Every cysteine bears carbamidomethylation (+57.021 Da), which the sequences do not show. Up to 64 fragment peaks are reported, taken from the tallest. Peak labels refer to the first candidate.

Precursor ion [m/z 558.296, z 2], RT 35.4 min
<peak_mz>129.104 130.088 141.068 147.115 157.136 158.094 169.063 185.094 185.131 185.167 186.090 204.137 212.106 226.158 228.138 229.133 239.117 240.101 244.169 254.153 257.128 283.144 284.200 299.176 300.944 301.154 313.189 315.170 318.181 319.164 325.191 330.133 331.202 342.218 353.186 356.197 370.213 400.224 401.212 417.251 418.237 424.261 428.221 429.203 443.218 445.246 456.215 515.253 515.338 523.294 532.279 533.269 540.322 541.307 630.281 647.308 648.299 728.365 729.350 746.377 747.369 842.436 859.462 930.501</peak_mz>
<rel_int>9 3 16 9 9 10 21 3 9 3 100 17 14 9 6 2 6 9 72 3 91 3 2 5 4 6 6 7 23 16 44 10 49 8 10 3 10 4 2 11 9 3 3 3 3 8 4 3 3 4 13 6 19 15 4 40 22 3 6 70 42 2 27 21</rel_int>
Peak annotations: 147.115 = y1; 204.137 = y2; 318.181 = y3; 417.251 = y4; 532.279 = y5; 647.308 = y6; 746.377 = y7; 859.462 = y8; 930.501 = y9; 186.090 = b2; 257.128 = b3; 370.213 = b4; 129.104 = y1-H2O; 130.088 = y1-NH3; 301.154 = y3-NH3; 400.224 = y4-NH3; 515.253 = y5-NH3; 630.281 = y6-NH3; 728.365 = y7-H2O; 729.350 = y7-NH3; 842.436 = y8-NH3; 169.063 = b2-NH3; 239.117 = b3-H2O; 240.101 = b3-NH3; 353.186 = b4-NH3; 158.094 = a2; 229.133 = a3; 342.218 = a4; 157.136 = int AL-CO; 185.131 = int AL; 284.200 = int ALV; 299.176 = int NAL; 330.133 = int VDD; 429.203 = int VDDV; 443.218 = int LVDD
Interpretation: ANALVDDVNGK (prob. 0.99)
Modifications: none | Chemical formula: C46H78N14O18 | Calculated monoisotopic mass: 1114.5619 Da | Species: Carnobacterium maltaromaticum | Order taken from the database: A1-N2

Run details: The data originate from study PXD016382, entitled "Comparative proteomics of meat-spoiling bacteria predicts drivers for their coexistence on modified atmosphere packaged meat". Recorded for this sample: material: bacterial cells; medium: meat simulation medium; time: exponential growth phase. Protein digestion was performed with trypsin. Spectra were recorded on Q Exactive HF-X using HCD fragmentation.